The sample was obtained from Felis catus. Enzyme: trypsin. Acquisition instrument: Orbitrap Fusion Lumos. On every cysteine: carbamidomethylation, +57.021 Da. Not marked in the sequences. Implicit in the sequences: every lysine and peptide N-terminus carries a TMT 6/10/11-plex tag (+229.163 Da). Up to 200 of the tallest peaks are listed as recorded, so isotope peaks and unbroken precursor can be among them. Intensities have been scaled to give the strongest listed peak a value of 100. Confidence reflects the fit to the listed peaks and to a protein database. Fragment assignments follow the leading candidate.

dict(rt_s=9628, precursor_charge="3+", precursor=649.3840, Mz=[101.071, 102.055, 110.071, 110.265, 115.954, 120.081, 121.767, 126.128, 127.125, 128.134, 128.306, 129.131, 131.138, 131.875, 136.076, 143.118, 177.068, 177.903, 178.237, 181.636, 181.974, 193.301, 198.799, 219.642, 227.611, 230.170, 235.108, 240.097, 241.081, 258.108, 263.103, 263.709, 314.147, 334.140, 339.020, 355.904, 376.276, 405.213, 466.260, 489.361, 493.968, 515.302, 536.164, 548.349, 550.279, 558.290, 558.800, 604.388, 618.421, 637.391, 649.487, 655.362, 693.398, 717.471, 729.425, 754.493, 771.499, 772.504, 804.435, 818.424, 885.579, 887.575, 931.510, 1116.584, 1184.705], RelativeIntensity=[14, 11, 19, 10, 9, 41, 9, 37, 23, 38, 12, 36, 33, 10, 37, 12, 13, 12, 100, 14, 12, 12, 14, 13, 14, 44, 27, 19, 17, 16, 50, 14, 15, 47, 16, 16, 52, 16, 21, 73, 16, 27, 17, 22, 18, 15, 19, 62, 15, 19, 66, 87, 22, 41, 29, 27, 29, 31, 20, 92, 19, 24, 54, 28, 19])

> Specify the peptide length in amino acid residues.
Number of residues: 13.

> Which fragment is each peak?
376.276 y1 +K; 489.361 y2 +L; 604.388 y3 +D; 717.471 y4 +L; 887.575 y6 +GL; 655.362 b4; 818.424 b5 +Y; 931.510 b6 +I; 1116.584 b8 +QG; 637.391 y9-H2O^2+; 405.213 int YIQ; 101.071 imm(Q); 136.076 imm(Y); 230.170 cleaved tag; 126.128 tag reporter; 127.125 tag reporter; 128.134 tag reporter; 129.131 tag reporter; 131.138 tag reporter

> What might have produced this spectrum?
- NPVDYIQGLLDLK [confident]